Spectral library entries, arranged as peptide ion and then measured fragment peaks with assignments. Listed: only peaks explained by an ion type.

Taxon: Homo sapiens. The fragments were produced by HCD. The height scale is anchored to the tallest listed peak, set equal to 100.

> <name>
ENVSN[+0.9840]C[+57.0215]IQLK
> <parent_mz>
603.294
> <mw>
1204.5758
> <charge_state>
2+
m/z	abundance	Annotation
101.071	65	immonium Q
102.055	31	a1
129.102	53	y1-18
130.086	35	y1-17
133.043	28	immonium C(cam)
147.112	63	y1
159.112	14	internal-VS-28
187.107	9	internal-VS
216.097	13	a2
226.082	80	b2-18
242.149	12	internal-IQ
244.092	82	b2
260.196	53	y2
325.150	22	b3-18
326.133	21	b3-17
343.160	9	b3
363.097	26	internal-SN[+0.9840]C[+57.0215]
370.244	16	y3-18
371.228	25	y3-17
388.255	25	y3
402.181	14	internal-C[+57.0215]IQ
476.178	14	internal-SN[+0.9840]C[+57.0215]I
501.336	14	y4
661.369	36	y5
776.398	46	y6
863.426	100	y7
962.499	20	y8
//
Match probability: 99%